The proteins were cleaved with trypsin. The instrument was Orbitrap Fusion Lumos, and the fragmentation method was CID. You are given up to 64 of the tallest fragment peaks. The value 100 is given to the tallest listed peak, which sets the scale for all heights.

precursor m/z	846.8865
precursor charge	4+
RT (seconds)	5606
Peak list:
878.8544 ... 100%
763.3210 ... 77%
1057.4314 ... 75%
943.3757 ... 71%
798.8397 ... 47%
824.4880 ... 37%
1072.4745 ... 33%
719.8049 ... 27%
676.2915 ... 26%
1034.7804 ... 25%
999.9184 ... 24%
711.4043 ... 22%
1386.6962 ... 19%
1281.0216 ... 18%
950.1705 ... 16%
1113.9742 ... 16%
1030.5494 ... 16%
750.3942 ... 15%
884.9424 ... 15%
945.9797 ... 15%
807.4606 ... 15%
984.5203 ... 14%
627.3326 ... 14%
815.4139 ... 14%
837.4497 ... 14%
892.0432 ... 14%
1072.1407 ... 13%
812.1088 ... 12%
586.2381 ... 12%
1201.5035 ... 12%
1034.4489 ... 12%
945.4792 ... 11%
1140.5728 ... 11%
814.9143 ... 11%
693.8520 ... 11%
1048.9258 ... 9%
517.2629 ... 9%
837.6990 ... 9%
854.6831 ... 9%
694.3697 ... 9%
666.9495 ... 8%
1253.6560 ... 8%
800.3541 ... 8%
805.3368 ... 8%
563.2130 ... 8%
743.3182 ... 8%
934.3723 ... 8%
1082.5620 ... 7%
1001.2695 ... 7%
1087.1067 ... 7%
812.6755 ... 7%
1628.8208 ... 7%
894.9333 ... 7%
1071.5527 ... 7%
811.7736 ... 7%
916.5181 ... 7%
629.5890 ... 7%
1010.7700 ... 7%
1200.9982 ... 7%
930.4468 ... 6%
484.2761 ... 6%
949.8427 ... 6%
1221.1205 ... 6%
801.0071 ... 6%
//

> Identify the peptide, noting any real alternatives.
1. AVLAENLIC(cam)SSLDLEC(cam)ASSNDQTFTHSDMR [confident]

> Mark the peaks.
b5 484.2761, y15 3+ 586.2381, y17 3+ 666.9495, y11 2+ 676.2915, b7 711.4043, y12 2+ 719.8049, y13 2+ 763.3210, y14 2+ 798.8397, y21 3+ 801.0071, b8-NH3 807.4606, b8 824.4880, y15 2+ 878.8544, y23 3+ 892.0432, y16-H2O 2+ 934.3723, y16 2+ 943.3757, b9 984.5203, y17 2+ 999.9184, y26 3+ 1010.7700, y27 3+ 1034.4489, y27 3+ 13C 1034.7804, y18-NH3 2+ 1048.9258, y18 2+ 1057.4314, b10 1071.5527, y28 3+ 1072.1407, y28 3+ 13C 1072.4745, y19 2+ 1113.9742, b11-H2O 1140.5728, y21 2+ 1200.9982, y21 2+ 13C 1201.5035, b12-H2O 1253.6560, y22 2+ 1281.0216, b13 1386.6962, b15 1628.8208

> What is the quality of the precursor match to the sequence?
The m/z calculates to 846.8840, so the error is +3.0 ppm.

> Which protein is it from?
Propanediol dehydratase large subunit (pduC, P37450, Salmonella typhimurium), residues 315 to 344 (not unique: other genes encoding it, 6).